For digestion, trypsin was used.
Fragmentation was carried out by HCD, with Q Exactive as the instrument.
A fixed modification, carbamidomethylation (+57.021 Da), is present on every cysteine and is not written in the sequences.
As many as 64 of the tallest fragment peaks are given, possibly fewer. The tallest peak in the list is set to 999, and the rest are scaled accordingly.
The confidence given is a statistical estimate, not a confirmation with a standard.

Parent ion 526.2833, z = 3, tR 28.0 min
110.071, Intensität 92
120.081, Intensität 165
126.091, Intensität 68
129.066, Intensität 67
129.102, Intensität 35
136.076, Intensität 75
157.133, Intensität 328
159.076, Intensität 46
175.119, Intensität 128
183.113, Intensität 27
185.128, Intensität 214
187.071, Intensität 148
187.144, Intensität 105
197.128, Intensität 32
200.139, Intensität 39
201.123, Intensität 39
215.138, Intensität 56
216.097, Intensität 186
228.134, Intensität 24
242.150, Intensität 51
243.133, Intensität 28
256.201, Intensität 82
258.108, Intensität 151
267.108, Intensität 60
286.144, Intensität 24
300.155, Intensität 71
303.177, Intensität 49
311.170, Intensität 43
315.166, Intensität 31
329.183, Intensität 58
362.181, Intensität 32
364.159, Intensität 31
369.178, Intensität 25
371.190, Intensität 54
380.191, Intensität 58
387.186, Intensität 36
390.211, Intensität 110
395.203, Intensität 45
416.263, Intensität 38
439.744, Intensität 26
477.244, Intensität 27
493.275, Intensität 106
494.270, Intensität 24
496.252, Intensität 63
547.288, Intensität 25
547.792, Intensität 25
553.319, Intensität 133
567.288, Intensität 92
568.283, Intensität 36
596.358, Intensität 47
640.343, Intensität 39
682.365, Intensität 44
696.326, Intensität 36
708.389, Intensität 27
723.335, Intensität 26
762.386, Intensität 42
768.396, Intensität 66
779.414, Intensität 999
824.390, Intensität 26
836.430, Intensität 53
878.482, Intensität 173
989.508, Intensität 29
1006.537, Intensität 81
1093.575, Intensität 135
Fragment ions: 175.119 y1+ +R; 303.177 y2+ +Q; 416.263 y3+ +I; 553.319 y4+ +H; 682.365 y5+ +E; 779.414 y6+ +P; 390.211 y6++; 878.482 y7+ +V; 439.744 y7++; 1006.537 y8+ +Q; 1093.575 y9+ +S; 547.288 y9++; 185.128 b2+ +IA; 242.150 b3+ +G; 371.190 b4+ +E; 762.386 y6-NH3+; 989.508 y8-NH3+; 157.133 a2+; 129.066 internal-AG; 159.076 internal-GE-CO; 183.113 internal-LS-H2O; 187.071 internal-GE; 197.128 internal-VP; 200.139 internal-QV-CO; 201.123 internal-LS; 215.138 internal-EL-CO; 216.097 internal-SQ; 228.134 internal-QV; 243.133 internal-EL; 258.108 internal-AGE; 267.108 internal-EH; 300.155 internal-GEL; 311.170 internal-LSQ-H2O; 315.166 internal-SQV; 329.183 internal-LSQ; 362.181 internal-EHI-H2O; 364.159 internal-PEH; 380.191 internal-EHI; 387.186 internal-GELS; 477.244 internal-PEHI; 110.071 immonium H; 547.792 y9++ M+1
Putative peptide: IAGELSQVPEHIQR - 90%
Mods: none
Theoretical neutral mass: 1575.8369 Da
Error: -5.6 ppm
Share of listed intensity explained: 76%
Bond coverage: 12 of 13
Precursor neutral mass: 1575.828 Da